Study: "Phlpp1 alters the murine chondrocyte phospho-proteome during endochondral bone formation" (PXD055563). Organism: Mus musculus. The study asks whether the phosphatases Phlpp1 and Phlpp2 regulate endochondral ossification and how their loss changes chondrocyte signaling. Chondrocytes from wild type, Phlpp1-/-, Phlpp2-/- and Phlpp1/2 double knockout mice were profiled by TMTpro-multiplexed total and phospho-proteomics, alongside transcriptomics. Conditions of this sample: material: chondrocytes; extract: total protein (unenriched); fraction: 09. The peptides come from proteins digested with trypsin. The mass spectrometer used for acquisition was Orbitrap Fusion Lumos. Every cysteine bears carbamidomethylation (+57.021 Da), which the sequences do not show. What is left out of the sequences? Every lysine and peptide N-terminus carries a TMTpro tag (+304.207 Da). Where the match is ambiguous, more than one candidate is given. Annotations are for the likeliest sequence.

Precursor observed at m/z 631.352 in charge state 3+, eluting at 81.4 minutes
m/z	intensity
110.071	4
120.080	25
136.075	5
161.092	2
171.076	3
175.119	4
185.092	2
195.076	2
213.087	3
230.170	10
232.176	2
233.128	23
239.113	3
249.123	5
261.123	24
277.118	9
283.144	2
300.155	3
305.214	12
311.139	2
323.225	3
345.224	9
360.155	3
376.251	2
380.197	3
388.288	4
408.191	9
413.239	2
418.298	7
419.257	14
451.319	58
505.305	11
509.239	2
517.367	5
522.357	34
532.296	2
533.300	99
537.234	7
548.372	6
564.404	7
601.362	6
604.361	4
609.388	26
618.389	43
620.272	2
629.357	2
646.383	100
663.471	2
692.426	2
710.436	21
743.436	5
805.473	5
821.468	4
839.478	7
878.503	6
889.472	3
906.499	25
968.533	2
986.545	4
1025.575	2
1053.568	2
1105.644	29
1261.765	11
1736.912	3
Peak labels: immonium F (120.080) | immonium Y (136.075) | internal PY-28 (233.128) | internal FE-28 (249.123) | internal PY (261.123) | internal FE (277.118) | internal YF-28 (283.144) | intact tag (305.214) | internal YF (311.139) | internal PYF (408.191) | b1 (419.257) | y1 (451.319) | a2 (505.305) | y2 (522.357) | b2 (533.300) | internal PYFE (537.234) | y3 (609.388) | a3 (618.389) | b3-17 (629.357) | b3 (646.383) | y4-18 (692.426) | y4 (710.436) | b4 (743.436) | y5-18 (821.468) | y5 (839.478) | a5 (878.503) | b5-17 (889.472) | b5 (906.499) | y6-18 (968.533) | y6 (986.545) | a6 (1025.575) | b6 (1053.568)
Possible identities:
  NNIPYFETSAK (almost certain, 99%)
Molecular formula: C74[13C]14H136N16[15N]4O25
Explained intensity: 80%
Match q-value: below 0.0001
Source protein: Ras-related protein Rab-7a (Rab7a, P51150)
Residues: 147-157
Protein's organism: Mus musculus
Precursor neutral mass: 1891.034 Da